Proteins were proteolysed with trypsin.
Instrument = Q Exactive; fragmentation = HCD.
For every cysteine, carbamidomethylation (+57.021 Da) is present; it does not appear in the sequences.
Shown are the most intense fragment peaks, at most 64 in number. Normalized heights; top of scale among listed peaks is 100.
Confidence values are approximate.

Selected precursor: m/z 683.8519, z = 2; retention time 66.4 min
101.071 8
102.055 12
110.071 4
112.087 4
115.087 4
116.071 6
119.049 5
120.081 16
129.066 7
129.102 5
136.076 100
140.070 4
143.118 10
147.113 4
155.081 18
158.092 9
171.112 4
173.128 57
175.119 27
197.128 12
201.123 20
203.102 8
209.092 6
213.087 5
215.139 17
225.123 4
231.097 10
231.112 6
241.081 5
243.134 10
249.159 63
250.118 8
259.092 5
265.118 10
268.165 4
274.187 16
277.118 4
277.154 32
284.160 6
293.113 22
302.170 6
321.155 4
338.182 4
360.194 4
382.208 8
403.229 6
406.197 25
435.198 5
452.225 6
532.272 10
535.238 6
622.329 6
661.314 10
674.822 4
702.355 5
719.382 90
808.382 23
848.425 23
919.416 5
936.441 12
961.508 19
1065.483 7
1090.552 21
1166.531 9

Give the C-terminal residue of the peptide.
R, arginine.

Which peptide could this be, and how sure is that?
1. IYEIEPGINYR [confident]

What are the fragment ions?
102.055 is E immonium, 112.087 is R-NH3 immonium, 136.076 is Y immonium, 143.118 is int. GI-CO, 155.081 is int. PG, 158.092 is y1-NH3, 171.112 is int. GI, 175.119 is y1, 215.139 is int. EI-CO, 225.123 is int. EI-H2O, 243.134 is int. EI, 249.159 is a2, 265.118 is int. YE-CO, 268.165 is int. PGI, 277.154 is b2, 293.113 is int. YE, 321.155 is y2-NH3, 338.182 is y2, 360.194 is y6^2, 382.208 is int. PGIN, 406.197 is b3, 435.198 is y3-NH3, 452.225 is y3, 535.238 is int. YEIE, 622.329 is y5, 702.355 is y6-NH3, 719.382 is y6, 848.425 is y7, 961.508 is y8, 1090.552 is y9
Probably co-isolated: SLTEQFEEEVR, 2+, precursor 683.83. Ions: 201.123 is b2, 274.187 is y2, 302.170 is b3, 403.229 is y3, 532.272 is y4, 661.314 is y5, 808.382 is y6, 936.441 is y7, 1065.483 is y8, 1166.531 is y9